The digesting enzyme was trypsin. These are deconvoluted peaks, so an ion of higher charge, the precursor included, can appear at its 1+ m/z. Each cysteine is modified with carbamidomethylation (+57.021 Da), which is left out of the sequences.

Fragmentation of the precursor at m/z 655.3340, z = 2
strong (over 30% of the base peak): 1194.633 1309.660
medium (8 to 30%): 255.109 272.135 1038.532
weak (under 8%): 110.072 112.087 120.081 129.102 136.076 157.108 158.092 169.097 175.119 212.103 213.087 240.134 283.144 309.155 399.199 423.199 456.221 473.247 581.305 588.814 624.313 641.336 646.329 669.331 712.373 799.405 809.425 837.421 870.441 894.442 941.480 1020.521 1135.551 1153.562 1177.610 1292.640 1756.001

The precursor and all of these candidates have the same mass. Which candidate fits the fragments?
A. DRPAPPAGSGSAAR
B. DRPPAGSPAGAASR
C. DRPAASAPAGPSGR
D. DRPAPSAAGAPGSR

Answer C: DRPAASAPAGPSGR.

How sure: very high, 99%
Fragment annotation:
- precursor, 1309.660
- y13, 1194.633
- y12, 1038.532
- b2-NH3, 255.109
- b2, 272.135
- y7, 641.336
- y13-NH3, 1177.610
- b10, 894.442
- y1, 175.119
- y9, 799.405
- y10, 870.441
- b7, 669.331
- y7-NH3, 624.313
- y8, 712.373
- b9, 837.421
- precursor-H2O²⁺, 646.329
- PA internal, 169.097
- y5-NH3, 456.221
- y11, 941.480
- y1-H2O, 157.108
- y4-NH3, 399.199
- y13-H2O²⁺, 588.814
- PAA internal, 240.134
- y1-NH3, 158.092
- a9, 809.425
- imm R-NH3, 112.087
- b13, 1135.551
- y12-H2O, 1020.521
- y5, 473.247
- b4-NH3, 423.199